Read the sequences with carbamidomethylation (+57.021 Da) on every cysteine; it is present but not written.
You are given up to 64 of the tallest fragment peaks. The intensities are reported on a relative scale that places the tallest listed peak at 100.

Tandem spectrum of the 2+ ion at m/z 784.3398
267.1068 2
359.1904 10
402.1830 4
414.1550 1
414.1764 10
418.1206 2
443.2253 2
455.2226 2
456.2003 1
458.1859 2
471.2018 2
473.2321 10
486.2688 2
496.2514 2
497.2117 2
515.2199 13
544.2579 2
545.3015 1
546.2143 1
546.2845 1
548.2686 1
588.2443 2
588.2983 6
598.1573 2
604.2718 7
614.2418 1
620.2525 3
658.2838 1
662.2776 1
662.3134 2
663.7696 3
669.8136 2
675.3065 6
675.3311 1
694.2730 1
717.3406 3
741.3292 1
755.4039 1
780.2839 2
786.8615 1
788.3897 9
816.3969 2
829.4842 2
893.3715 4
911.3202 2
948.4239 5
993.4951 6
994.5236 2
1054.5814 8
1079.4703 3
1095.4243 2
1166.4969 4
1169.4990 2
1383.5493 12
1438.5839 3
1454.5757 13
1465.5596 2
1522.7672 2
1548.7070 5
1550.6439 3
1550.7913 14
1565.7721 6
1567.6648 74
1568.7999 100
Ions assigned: [(359.1904, "y3"), (473.2321, "y4"), (604.2718, "y5"), (675.3065, "y6"), (788.3897, "y7"), (948.4239, "y8"), (1079.4703, "y9"), (1166.4969, "y10"), (663.7696, "y11^2"), (1383.5493, "y12"), (1454.5757, "y13"), (402.1830, "b4"), (620.2525, "b6"), (780.2839, "b7"), (893.3715, "b8"), (1095.4243, "b10"), (455.2226, "y4-18"), (456.2003, "y4-17"), (658.2838, "y6-17"), (471.2018, "b5-18"), (1567.6648, "prec"), (414.1764, "internal AMNP")]
Possible sequences: {"LAGCSMCLAMNPDK": "99%"}
Elemental formula: C62H106N18O21S4
Calculated monoisotopic mass: 1566.6663 Da
Matched intensity: 46%
Bonds covered: 11 of 13
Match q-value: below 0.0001
Protein match: 3-isopropylmalate dehydratase large subunit (leuC, B2UPW8)
Location: 404-417
Species: Akkermansia muciniphila

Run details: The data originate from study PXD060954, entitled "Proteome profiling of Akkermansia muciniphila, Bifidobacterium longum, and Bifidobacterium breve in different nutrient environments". The sample was taken from Akkermansia muciniphila ATCC BAA-835. Experimental condition: strain: ATCC BAA-835; treatment: monoculture; medium: BHI base medium; material: cell pellet; time: 24 h. Proteolysis: trypsin. Spectra from timsTOF Pro.